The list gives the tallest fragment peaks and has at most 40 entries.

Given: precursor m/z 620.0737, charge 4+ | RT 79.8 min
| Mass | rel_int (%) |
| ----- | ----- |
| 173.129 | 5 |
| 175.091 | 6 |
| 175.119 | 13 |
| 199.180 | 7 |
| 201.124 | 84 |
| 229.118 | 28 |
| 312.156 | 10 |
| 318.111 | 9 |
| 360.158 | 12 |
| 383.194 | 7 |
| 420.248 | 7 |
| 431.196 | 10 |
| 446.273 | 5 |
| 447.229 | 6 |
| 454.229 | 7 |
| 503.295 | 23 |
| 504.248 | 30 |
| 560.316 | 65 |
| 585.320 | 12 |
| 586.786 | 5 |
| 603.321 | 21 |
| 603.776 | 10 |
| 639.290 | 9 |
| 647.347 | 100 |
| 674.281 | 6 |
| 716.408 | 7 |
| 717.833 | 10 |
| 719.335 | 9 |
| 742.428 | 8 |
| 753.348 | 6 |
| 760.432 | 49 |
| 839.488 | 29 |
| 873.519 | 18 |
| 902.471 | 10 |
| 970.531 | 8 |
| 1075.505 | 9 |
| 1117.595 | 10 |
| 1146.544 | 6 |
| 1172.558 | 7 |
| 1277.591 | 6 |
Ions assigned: y_7 at 647.347 | a_2 at 201.124 | y_6 at 560.316 | y_8 at 760.432 | b_2 at 229.118 | y_5 at 503.295 | y_9 at 873.519 | y_1 at 175.119 | b_3 at 360.158 | b_12(2+) at 717.833 | b_4 at 431.196 | y_8-H2O at 742.428 | b_10 at 1172.558 | b_6 at 674.281 | b_13(2+) at 753.348 | y_4 at 446.273 | b_10(2+) at 586.786
Top candidate: DIMANELKQEFDAVILSGGATVR
Conf.: 0.99
Mods: none
Formula: C107H177N29O36S
Share of listed intensity explained: 65%
Bonds covered: 14 of 22
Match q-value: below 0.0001
Residues the ladder does not order: D1-I2, N5-E6, L7-E10, F11-D12, A20-V22

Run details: In terms of species, the sample is from Maribacter sp. MAR_2009_72. The sample: strain: MAR_2009_72 (DSM 29384); material: cells; medium: HaHa_100V with 0.3 g/L casamino acids; treatment: galactose; dose: 2 g/L; time: harvest at OD600 0.25. Digestion: trypsin. For these measurements the instrument was Q Exactive HF and fragmentation was done by HCD.